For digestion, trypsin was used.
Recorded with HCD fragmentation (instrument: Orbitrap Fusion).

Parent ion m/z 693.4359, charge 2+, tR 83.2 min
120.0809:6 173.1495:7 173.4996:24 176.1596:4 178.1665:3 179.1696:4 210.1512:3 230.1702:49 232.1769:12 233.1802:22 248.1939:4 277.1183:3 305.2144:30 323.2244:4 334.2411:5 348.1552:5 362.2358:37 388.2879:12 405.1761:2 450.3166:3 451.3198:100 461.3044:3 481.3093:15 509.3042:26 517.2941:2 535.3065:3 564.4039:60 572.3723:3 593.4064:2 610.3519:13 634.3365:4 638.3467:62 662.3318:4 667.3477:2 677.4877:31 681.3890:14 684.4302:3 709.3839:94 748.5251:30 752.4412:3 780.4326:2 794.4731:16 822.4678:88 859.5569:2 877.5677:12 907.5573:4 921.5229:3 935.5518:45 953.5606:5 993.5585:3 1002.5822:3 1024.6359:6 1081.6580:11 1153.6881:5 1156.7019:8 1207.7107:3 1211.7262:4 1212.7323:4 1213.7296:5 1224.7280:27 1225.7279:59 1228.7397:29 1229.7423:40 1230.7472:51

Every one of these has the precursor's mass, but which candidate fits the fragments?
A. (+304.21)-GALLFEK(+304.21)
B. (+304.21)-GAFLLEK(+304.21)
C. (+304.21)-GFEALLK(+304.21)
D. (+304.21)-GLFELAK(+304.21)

C. Tally of matched b and y ions: 4 for A, 4 for B, 12 for C and 4 for D.

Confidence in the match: 99%
Annotated peaks: imm. F (120.0809) | FE internal (277.1183) | tag ion (305.2144) | a1 (334.2411) | FEA internal (348.1552) | b1 (362.2358) | y1 (451.3198) | a2 (481.3093) | b2 (509.3042) | y2 (564.4039) | a3 (610.3519) | b3 (638.3467) | y3 (677.4877) | a4 (681.3890) | parent-H2O^2 (684.4302) | b4 (709.3839) | y4 (748.5251) | a5 (794.4731) | b5 (822.4678) | y5-H2O (859.5569) | y5 (877.5677) | a6 (907.5573) | b6 (935.5518) | y6 (1024.6359)